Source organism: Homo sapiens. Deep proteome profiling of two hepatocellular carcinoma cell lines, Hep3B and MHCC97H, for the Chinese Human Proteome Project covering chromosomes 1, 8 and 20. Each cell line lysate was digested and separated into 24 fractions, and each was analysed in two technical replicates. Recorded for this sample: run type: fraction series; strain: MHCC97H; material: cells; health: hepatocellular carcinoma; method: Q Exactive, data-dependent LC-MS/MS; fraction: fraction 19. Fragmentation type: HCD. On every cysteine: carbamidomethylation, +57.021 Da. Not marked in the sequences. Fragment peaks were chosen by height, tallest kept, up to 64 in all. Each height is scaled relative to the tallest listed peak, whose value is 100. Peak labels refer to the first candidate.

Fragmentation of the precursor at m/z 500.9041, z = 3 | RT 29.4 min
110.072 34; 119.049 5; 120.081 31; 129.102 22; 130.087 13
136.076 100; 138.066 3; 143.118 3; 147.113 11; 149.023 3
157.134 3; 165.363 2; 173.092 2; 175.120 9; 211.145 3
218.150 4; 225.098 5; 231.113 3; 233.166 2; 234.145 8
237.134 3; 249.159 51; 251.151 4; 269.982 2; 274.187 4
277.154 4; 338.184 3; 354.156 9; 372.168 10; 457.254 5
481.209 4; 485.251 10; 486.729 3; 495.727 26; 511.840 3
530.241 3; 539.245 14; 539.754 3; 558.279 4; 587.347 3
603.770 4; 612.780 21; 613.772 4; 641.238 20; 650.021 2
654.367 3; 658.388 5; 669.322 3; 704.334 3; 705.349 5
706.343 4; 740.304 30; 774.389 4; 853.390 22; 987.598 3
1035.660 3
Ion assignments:
mz,ion
136.076,Imm-Y
249.159,a2
110.072,Imm-H
120.081,Imm-F
740.304,y6
495.727,y8^2+
853.390,y7
129.102,y1-H2O
612.780,y10^2+
641.238,y5
539.245,y9^2+
130.087,y1-NH3
147.113,y1
485.251,internal IFSH
372.168,internal FSH
354.156,internal FSH-H2O
234.145,y2
225.098,internal SH
277.154,b2
603.770,y10-H2O^2+
251.151,internal HL
481.209,y4
338.184,internal SHL
486.729,y8-H2O^2+
669.322,y11^2+
530.241,y9-H2O^2+
Matches:
#1 YIFSHLVCSCSK: near certain, 99%
Chemical formula: C66H101N17O19S2; Theoretical neutral mass: 1499.6901 Da; Mass error: +0.2 ppm; Explained intensity: 82%; Bonds covered: 10 of 11; Taxon: Homo sapiens; Observed mass: 1499.690 Da; Order not shown by the fragments: S9-C10